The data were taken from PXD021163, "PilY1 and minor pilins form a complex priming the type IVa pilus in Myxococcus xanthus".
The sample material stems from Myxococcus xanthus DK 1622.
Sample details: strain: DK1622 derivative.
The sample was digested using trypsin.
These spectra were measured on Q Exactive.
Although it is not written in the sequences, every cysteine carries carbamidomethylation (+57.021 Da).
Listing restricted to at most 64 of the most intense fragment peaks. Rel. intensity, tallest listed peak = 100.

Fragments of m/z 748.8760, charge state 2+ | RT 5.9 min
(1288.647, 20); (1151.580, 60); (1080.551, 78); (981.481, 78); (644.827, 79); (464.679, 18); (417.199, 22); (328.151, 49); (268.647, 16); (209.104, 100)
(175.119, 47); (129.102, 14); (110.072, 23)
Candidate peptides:
#1 AHHAVGNLHQAADR, probability 0.90
Elemental formula: C62H97N25O19
Calculated monoisotopic mass: 1495.7393 Da
Share of listed intensity explained: 92%
Cleavages seen: 5 of 13
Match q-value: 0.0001
Organism: Myxococcus xanthus
Neutral mass: 1495.737 Da
Stretches of unproven order: A1-H2, G6-D13
Fragment matches:
110.072: imm H
175.119: y1
209.104: b2
328.151: b3-H2O
417.199: b4
644.827: y12²⁺
981.481: y9
1080.551: y10
1151.580: y11
1288.647: y12